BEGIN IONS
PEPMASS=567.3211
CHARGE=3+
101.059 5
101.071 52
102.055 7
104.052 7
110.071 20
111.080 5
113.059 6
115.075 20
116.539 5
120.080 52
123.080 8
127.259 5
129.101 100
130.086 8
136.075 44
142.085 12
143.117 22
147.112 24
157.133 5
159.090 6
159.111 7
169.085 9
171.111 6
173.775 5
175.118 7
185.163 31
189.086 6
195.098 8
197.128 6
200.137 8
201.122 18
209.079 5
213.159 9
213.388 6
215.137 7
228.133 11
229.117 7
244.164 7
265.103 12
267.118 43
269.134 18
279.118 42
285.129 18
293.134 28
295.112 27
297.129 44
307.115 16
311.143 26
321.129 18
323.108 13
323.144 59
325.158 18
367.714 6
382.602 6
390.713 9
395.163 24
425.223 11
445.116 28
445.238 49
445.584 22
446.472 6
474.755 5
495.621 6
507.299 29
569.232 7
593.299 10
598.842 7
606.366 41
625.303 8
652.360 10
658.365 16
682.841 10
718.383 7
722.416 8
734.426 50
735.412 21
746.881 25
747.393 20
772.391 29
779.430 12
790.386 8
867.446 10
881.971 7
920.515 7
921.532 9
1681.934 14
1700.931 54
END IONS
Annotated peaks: none made
Candidates, best first: no peptide assigned

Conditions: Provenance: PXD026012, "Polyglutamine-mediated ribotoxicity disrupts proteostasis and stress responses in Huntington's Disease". Species in the dataset: Homo sapiens and Mus musculus. Proteolysis was carried out with trypsin. The software merged each recognised isotope cluster into one peak at charge 1.